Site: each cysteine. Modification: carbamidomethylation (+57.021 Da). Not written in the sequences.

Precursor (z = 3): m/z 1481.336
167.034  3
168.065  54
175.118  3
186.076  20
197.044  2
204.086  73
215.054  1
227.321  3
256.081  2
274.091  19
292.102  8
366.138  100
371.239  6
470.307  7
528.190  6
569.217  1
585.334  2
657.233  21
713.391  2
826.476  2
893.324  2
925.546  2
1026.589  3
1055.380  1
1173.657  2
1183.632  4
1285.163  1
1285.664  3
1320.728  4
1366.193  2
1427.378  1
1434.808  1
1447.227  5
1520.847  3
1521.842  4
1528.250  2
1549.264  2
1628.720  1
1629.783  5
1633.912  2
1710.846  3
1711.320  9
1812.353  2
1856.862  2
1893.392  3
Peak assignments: y1 at 175.118, y3 at 371.239, y4 at 470.307, y5 at 585.334, y6 at 713.391, y7 at 826.476, y8 at 925.546, y9 at 1026.589, y10 at 1173.657, y11 at 1320.728, y13 at 1520.847, y14 at 1633.912, oxonium HexNAc-2H2O at 168.065, oxonium HexNAc-H2O at 186.076, oxonium HexNAc at 204.086, oxonium NeuAc-H2O at 274.091, oxonium NeuAc at 292.102, oxonium HexHexNAc at 366.138, oxonium Hex2HexNAc at 528.190, oxonium HexHexNAcNeuAc at 657.233, Y1^2 at 1183.632, Y2^2 at 1285.163, Y3^2 at 1366.193, Y4^2 at 1447.227, Y5^2 at 1528.250, Y2^2+i at 1285.664, y13+i at 1521.842
Sequences that fit:
1) VSN[+2278.8092]QTLSLFFTVLQDVPVR (90%)
Modifications: an N-glycan of composition HexNAc5Hex6NeuAc1 on N3 | Molecular formula: C186H301N31O92 | Theoretical neutral mass: 4440.9828 Da | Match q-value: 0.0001 | Precursor neutral mass: 4440.986 Da | Order not shown by the fragments: V1-T5, S7-L8, P17-V18

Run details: Conditions of this sample: material: plasma. Digestion of the proteins employed trypsin. Tandem mass spectra were obtained by HCD.